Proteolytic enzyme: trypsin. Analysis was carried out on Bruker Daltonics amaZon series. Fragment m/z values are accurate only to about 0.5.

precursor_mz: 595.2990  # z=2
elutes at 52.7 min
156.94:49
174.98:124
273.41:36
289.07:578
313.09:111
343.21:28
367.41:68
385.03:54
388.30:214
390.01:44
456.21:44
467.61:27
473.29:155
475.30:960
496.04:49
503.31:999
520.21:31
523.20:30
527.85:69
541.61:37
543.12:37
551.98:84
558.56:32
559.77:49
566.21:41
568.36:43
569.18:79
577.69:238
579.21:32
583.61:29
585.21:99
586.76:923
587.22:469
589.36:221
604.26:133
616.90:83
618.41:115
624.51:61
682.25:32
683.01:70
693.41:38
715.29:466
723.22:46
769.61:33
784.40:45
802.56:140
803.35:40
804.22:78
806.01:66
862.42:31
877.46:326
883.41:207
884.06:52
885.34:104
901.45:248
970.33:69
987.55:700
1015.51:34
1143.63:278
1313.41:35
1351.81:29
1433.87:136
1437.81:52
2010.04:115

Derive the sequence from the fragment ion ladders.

The 2+ precursor ion, m/z 595.2990, has neutral mass 1188.583 Da.

From the C-terminus, the y series, with water plus one proton (19.018) as its origin:
y1 174.98: +155.96 = R
y2 289.07: +114.09 = N
y3 388.30: +99.23 = V
y4 475.30: +87.00 = S
y5 604.26: +128.96 = E
y7 877.46: +273.20 = a gap that may be C(+57.02) + L/I, or S + W (this step gives no order)
Subtract the last y ion from the whole peptide (MH+): 312.13 = a gap consistent with R + R

b series from the N-terminal end, starting value H+ (1.007):
b? 313.09: +312.08 = a gap consistent with R + R
b? 473.29: +160.20 = C(+57.02)
b? 715.29: +242.00 = a gap that may be E + L/I, or K/Q + N (this step gives no order)
b? 802.56: +87.27 = S
b? 901.45: +98.89 = V
b? 1015.51: +114.06 = N
Spacing between the final b ion and MH+ minus water: 156.07 = R

From b 473.29, y 604.26 and the neutral mass: 113.05 = L/I

Together the steps give <gap 312.08>C(+57.02)LESVNR, with each open stretch written as its mass. Each L may be isoleucine.

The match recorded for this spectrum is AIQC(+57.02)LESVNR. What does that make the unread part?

The gap of 312.08 is AIQ, calculated 312.180.
Calculated mass 1188.592 Da; observed 1188.583 Da.

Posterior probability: 99%
What each peak is:
174.98 → y1
289.07 → y2
313.09 → b3
388.30 → y3
456.21 → b4-NH3
473.29 → b4
475.30 → y4
503.31 → y8^2
559.77 → y9^2
568.36 → b5-H2O
569.18 → b5-NH3
604.26 → y5
715.29 → b6
784.40 → b7-H2O
802.56 → b7
877.46 → y7
883.41 → b8-H2O
901.45 → b8
987.55 → a9 or y8-H2O
1015.51 → b9